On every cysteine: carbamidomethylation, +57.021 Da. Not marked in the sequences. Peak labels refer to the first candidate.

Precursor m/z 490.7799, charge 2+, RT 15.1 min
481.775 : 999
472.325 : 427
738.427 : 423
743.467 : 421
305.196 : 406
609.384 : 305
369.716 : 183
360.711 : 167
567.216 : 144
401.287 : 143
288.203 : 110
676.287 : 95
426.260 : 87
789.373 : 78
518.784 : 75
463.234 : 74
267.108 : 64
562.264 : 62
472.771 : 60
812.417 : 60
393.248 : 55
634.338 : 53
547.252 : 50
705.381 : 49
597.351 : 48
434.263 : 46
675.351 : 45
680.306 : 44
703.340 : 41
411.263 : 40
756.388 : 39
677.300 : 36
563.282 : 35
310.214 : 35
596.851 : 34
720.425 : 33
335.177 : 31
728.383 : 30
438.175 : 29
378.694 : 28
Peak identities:
y2 +LR: 288.203
y3 +I: 401.287
y4 +A: 472.325
y5 +H: 609.384
y5++: 305.196
y6 +E: 738.427
y6++: 369.716
y7++ +I: 426.260
y6-H2O++: 360.711
b5-H2O: 562.264
b6-H2O: 675.351
precursor-H2O++: 481.775
internal EH: 267.108
Shortlist:
#1 EIEHAILR: secure
Calculated mass: 979.5451 Da
Precursor error: +0.2 ppm
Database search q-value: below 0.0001
Neutral mass: 979.545 Da
Order not fixed by the main ion series: L7-R8

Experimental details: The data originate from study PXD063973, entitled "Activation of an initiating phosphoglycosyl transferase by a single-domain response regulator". Organism: Myxococcus xanthus DK 1622. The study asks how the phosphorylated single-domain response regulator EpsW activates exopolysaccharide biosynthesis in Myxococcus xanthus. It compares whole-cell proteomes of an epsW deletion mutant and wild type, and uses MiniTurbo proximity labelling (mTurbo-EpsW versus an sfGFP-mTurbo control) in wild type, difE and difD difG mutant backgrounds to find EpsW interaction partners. Conditions of this sample: strain: DK1622 background; material: cells. The proteins had been digested by trypsin. Mass spectrometer Orbitrap Exploris 480, fragmentation HCD.